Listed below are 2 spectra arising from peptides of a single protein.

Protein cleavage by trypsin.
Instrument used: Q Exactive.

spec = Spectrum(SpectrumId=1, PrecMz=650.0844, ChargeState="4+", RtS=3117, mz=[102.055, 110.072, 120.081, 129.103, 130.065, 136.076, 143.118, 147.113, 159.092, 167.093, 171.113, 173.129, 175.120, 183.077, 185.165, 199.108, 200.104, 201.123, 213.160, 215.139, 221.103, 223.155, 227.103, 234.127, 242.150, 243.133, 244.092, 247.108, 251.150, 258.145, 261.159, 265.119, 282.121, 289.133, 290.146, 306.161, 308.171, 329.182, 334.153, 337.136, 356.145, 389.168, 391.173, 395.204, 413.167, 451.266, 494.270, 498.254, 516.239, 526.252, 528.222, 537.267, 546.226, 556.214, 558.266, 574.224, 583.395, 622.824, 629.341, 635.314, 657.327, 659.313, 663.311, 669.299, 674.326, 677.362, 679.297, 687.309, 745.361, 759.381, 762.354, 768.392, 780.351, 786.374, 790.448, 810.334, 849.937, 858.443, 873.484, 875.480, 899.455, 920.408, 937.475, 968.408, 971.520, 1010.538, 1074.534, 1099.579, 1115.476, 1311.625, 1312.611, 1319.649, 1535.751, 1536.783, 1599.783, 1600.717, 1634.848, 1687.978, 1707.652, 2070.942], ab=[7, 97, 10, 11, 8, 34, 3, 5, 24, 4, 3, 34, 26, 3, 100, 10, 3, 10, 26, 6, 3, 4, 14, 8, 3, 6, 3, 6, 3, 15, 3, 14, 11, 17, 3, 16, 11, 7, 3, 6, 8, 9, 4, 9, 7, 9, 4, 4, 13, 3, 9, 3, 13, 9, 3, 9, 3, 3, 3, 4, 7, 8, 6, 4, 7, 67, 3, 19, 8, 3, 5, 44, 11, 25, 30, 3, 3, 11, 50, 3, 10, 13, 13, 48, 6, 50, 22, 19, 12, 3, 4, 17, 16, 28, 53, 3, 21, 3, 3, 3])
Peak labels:
185.165	a2
110.072	Imm-H
677.362	y5
1599.783	y13
873.484	y7-64
1010.538	y8-64
136.076	Imm-Y
790.448	y6
175.120	y1
213.160	b2
786.374	b7
1074.534	y8
1634.848	y14-64
937.475	y7
308.171	GHL internal
282.121	SGH internal
899.455	b8
451.266	y3
395.204	SGHL internal
356.145	PEE internal
102.055	Imm-E
413.167	PEEG internal
663.311	PEEGIH internal
526.252	PEEGI internal
849.937	y14(2+)
622.824	y10(2+)
Top candidate: VIEYSGHLVPEEGIHM(+15.99)IPELYR (confidence 99%)

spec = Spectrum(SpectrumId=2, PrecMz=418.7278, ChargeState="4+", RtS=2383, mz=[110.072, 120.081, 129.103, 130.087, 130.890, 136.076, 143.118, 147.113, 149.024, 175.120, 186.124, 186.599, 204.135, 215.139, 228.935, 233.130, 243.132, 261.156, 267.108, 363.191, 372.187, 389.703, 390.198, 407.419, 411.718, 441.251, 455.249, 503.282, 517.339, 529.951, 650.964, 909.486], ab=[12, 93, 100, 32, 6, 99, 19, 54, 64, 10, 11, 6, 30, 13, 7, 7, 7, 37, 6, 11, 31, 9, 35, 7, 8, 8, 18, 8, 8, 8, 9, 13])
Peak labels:
129.103	y1-18
136.076	Imm-Y
120.081	Imm-F
147.113	y1
261.156	y3
390.198	y4
130.087	y1-17
372.187	y4-18
204.135	y2
455.249	b8(2+)
215.139	IE-28 internal
909.486	b8
110.072	Imm-H
186.124	y2-18
363.191	b6(2+)
503.282	y5
243.132	IE internal
186.599	y4-18(2+)
Top candidate: FKQHPSIAPYIEGGK (confidence 99%)

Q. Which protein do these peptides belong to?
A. Electron transfer flavoprotein-quinoneoxidoreductase ydiS (TPE_1241, S6A3N8, Treponema pedis).

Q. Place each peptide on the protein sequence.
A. FKQHPSIAPYIEGGK (259-273), VIEYSGHLVPEEGIHMIPELYR (274-295).

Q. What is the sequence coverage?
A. The sequence coverage is 37 of 431 residues, equal to 9%.